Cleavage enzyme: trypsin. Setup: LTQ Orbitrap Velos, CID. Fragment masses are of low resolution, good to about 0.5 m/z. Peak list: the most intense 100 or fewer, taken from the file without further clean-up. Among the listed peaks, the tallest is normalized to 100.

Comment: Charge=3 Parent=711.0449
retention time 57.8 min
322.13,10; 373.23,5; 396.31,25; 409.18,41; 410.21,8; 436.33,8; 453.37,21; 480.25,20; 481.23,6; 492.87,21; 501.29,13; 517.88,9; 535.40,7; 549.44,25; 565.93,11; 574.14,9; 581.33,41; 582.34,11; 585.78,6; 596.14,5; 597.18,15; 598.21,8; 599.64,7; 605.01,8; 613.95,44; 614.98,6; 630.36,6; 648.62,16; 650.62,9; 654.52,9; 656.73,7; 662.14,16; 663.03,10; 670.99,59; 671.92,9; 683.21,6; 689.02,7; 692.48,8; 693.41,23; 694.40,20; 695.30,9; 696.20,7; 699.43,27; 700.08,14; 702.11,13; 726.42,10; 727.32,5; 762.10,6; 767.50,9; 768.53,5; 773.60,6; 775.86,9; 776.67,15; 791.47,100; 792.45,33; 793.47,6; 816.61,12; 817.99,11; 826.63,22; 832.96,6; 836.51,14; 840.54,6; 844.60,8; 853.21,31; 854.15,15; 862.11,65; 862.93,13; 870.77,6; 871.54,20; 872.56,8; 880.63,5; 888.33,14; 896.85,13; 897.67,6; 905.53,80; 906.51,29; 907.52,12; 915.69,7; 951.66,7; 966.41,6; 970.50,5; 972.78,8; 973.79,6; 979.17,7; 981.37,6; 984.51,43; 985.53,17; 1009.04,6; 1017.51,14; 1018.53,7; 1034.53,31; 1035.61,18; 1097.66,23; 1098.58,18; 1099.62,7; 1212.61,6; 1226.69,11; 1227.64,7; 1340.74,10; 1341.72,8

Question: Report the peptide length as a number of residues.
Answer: Number of residues: 20.

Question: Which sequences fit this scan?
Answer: GLMAKPSGEIIENPITASFR - high

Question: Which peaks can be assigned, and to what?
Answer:
ion	m/z
y2	322.13
y3	409.18
y4	480.25
y5	581.33
y6	694.40
y7	791.47
y7^2+	396.31
y8	905.53
y8^2+	453.37
y9	1034.53
y9^2+	517.88
y17^2+	915.69
y18^3+	654.52
b4	373.23
b5	501.29
b9	871.54
b9^2+	436.33
b10	984.51
b10^2+	492.87
b11	1097.66
b11^2+	549.44
b12	1226.69
b12^2+	613.95
b13	1340.74
b13^2+	670.99
b15^2+	775.86
b16^2+	826.63
b17^2+	862.11
b19^2+	979.17
y9-17	1017.51
b17-18^2+	853.21
y3 isotope	410.21
y4 isotope	481.23
y5 isotope	582.34
y7 isotope	792.45
b9 isotope	872.56
y8 isotope	906.51
b10 isotope	985.53
y9-17 isotope	1018.53
y9 isotope	1035.61
b11 isotope	1098.58
b12 isotope	1227.64
b13 isotope	1341.72